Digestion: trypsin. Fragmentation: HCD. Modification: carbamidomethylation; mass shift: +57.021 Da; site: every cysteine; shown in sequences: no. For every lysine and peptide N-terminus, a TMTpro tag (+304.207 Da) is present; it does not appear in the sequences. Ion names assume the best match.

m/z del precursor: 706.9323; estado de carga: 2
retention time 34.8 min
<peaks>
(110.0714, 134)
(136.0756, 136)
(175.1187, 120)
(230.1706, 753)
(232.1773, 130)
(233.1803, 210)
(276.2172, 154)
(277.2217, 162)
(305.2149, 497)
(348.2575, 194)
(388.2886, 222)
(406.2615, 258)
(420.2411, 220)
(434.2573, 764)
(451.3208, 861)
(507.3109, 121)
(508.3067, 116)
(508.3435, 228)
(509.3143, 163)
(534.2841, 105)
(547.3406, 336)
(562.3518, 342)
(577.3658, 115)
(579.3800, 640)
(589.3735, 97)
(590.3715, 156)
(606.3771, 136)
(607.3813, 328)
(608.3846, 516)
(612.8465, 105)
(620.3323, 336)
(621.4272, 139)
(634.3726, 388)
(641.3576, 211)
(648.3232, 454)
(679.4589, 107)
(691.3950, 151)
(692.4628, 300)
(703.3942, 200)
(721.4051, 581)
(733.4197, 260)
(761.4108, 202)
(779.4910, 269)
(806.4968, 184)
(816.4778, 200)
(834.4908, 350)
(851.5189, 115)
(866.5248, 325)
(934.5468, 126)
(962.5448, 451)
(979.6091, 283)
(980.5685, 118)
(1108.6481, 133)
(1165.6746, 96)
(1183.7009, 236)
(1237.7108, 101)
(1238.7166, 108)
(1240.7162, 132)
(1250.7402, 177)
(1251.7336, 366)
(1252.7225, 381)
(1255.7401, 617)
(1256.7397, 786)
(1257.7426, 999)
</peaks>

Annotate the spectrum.
451.3208	y1
579.3800	y2
692.4628	y3
779.4910	y4
866.5248	y5
979.6091	y6
434.2573	b1
547.3406	b2
634.3726	b3
721.4051	b4
834.4908	b5
962.5448	b6
562.3518	y2-NH3
703.3942	b4-H2O
816.4778	b5-H2O
406.2615	a1
606.3771	a3
806.4968	a5
934.5468	a6
305.2149	whole tag

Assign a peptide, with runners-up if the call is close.
ELSSLQK (99%)

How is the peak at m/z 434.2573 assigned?
The ion b1 gives the peak at m/z 434.2573; it corresponds to the first residue (E), charge 1+.

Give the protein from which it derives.
Centrosomal protein of 44 kDa (CEP44, Q9C0F1), residues 122 to 128.

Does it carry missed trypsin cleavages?
None.

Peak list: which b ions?
b1, b2, b3, b4, b5 and b6.